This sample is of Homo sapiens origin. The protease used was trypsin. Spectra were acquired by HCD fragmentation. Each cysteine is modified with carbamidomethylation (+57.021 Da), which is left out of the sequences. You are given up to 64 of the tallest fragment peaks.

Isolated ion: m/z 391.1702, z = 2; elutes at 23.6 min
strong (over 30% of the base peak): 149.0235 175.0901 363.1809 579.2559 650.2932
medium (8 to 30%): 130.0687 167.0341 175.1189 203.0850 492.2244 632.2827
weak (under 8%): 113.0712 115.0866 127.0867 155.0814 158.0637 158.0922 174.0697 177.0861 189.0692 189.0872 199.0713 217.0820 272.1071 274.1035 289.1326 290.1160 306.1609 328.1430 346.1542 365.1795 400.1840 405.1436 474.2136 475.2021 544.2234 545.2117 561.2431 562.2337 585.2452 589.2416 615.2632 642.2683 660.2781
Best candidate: MASEGMR, firm, 99%
Mods: none
Formula: C29H52N10O11S2
Matched intensity: 70%
Source protein: Arylsulfatase G (ARSG, Q96EG1)
Protein positions: 67-73
Organism: Homo sapiens
Precursor neutral mass: 780.326 Da
Order not fixed by the main ion series: none
Assignments:
| m/z | ion |
|---|---|
| 175.1189 | y1 |
| 306.1609 | y2 |
| 363.1809 | y3 |
| 492.2244 | y4 |
| 579.2559 | y5 |
| 650.2932 | y6 |
| 203.0850 | b2 |
| 290.1160 | b3 |
| 158.0922 | y1-NH3 |
| 289.1326 | y2-NH3 |
| 346.1542 | y3-NH3 |
| 474.2136 | y4-H2O |
| 475.2021 | y4-NH3 |
| 561.2431 | y5-H2O |
| 562.2337 | y5-NH3 |
| 632.2827 | y6-H2O |
| 272.1071 | b3-H2O |
| 175.0901 | a2 |
| 189.0692 | internal GM |
| 189.0872 | internal SE-CO |
| 199.0713 | internal SE-H2O |
| 217.0820 | internal SE |
| 274.1035 | internal SEG |
| 405.1436 | internal SEGM |